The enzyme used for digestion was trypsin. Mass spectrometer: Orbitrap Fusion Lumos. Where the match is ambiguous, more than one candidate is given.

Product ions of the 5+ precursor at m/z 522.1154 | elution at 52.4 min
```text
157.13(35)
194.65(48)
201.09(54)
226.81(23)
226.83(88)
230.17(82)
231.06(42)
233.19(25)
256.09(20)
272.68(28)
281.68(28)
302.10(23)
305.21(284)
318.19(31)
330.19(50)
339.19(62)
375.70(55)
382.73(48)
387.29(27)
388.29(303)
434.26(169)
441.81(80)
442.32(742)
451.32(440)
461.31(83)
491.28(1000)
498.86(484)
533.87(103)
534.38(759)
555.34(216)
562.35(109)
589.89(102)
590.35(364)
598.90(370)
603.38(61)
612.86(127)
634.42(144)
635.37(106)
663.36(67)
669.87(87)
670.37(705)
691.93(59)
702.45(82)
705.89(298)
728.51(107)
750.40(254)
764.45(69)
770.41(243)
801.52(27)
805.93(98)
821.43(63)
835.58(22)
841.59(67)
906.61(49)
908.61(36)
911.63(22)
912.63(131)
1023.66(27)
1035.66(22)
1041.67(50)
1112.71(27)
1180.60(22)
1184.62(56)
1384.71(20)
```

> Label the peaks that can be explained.
201.09 -> int(AE), 231.06 -> int(DD), 302.10 -> int(DDA), 305.21 -> cleaved tag, 434.26 -> b1, 442.32 -> y2 2+, 451.32 -> y1, 491.28 -> b2, 498.86 -> y3 2+, 534.38 -> y4 2+, 555.34 -> b5 2+, 562.35 -> a3, 589.89 -> y5-H2O 2+, 590.35 -> b3, 598.90 -> y5 2+, 612.86 -> b6 2+, 634.42 -> y6 2+, 635.37 -> int(SK[TMTpro]D), 663.36 -> int(K[TMTpro]DD), 670.37 -> b7 2+, 691.93 -> y7 2+, 705.89 -> b8 2+, 750.40 -> int(SK[TMTpro]DD), 770.41 -> b9 2+, 805.93 -> b10 2+

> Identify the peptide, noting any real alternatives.
[TMTpro]-EGVSK[TMTpro]DDAEALK[TMTpro]K[TMTpro]
Match probability: 0.99
Likely interfering peptide: [TMTpro]-QAVVVPESK[TMTpro], 3+, precursor 522.32. Ions: 603.38 -> b3, 702.45 -> b4, 764.45 -> y4, 801.52 -> b5